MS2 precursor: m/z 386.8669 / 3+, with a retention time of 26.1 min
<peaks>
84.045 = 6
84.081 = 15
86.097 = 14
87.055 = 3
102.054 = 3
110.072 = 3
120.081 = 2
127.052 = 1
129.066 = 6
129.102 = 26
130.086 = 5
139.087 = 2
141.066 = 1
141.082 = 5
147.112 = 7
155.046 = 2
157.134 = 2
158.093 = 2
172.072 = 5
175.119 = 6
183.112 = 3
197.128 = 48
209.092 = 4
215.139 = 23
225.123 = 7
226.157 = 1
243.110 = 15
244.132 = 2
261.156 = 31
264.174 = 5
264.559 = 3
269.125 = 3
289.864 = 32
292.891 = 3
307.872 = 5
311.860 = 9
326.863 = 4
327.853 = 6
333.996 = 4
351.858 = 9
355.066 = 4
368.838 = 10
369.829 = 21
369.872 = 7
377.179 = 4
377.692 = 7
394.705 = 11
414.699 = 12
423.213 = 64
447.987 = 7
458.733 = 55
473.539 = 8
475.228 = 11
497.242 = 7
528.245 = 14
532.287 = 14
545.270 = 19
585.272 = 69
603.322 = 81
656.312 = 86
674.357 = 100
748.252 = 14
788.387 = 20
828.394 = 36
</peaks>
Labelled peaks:
84.05  E-H2O immonium
84.08  K-NH3 immonium
86.10  L/I immonium
87.06  N immonium
102.05  a1
129.07  internal-AG
129.10  y1-H2O
130.09  y1-NH3
147.11  y1
172.07  internal-GN
215.14  a2
225.12  b2-H2O
243.11  internal-AGN
244.13  y2-NH3
261.16  y2
394.71  y7++
414.70  y8-NH3++
423.21  y8++
458.73  y9++
532.29  y4
603.32  y5
674.36  y6
788.39  y7
828.39  y8-NH3
Proposed peptide: ELAGNAARDNK
Posterior probability: 99%
Runners-up: none in contention
Modifications: none | Precursor error: -0.0 ppm | Bond coverage: 8 of 10 | Precursor neutral mass: 1157.579 Da | Cleavage: one end was not made by the enzyme

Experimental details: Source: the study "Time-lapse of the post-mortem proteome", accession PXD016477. The sample was obtained from Mus musculus. This study follows the proteome of the mouse mandible (dentary) through post-mortem time to see which cellular pathways persist or change after death. Dentaries from adult male mice kept at 21 °C after death were collected at 1, 3, 6, 24, 96, 168 and 720 h post-mortem, with three or four dentaries per time point, and compared by label-free spectral counting. The sample: strain: CBB6F1; material: mandible (dentary); genotype: wild type; treatment: post-mortem at 21 °C; time: 24 h post-mortem. Proteins were cut into peptides with trypsin. Measured on Q Exactive.